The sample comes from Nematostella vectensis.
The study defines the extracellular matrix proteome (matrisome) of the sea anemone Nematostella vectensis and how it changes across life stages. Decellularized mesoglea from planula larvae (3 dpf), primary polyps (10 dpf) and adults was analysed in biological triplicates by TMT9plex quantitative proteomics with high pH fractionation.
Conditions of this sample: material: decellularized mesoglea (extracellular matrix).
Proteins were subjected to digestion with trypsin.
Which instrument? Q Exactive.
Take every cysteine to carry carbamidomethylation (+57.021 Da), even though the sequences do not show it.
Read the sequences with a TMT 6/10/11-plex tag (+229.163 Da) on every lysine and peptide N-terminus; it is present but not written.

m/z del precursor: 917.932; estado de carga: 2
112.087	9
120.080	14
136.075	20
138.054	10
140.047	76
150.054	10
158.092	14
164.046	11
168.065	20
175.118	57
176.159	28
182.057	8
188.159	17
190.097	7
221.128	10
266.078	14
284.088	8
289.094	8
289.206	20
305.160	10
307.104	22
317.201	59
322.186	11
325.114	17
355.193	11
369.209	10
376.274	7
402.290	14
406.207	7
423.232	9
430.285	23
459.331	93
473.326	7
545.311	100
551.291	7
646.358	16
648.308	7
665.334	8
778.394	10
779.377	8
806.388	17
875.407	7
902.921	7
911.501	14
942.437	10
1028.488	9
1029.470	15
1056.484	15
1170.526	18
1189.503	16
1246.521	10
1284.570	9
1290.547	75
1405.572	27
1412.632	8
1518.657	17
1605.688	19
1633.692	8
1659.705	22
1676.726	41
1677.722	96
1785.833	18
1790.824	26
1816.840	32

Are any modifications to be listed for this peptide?
No modifications to list.

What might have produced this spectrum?
  SLDTCSYNNQTFR, probability 99%

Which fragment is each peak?
175.118,y1
322.186,y2
423.232,y3
551.291,y4
665.334,y5
779.377,y6
942.437,y7
1029.470,y8
1189.503,y9
1290.547,y10
1405.572,y11
1518.657,y12
317.201,b1
430.285,b2
545.311,b3
646.358,b4
806.388,b5
1056.484,b7
1170.526,b8
1284.570,b9
1412.632,b10
158.092,y1-NH3
305.160,y2-NH3
406.207,y3-NH3
648.308,y5-NH3
875.407,b6-H2O
289.206,a1
402.290,a2
778.394,a5
1028.488,a7
112.087,immonium R-NH3
120.080,immonium F
136.075,immonium Y

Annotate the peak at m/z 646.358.
m/z: 646.358 | Ion: b4 | Description: the first 4 residues (SLDT), charge 1+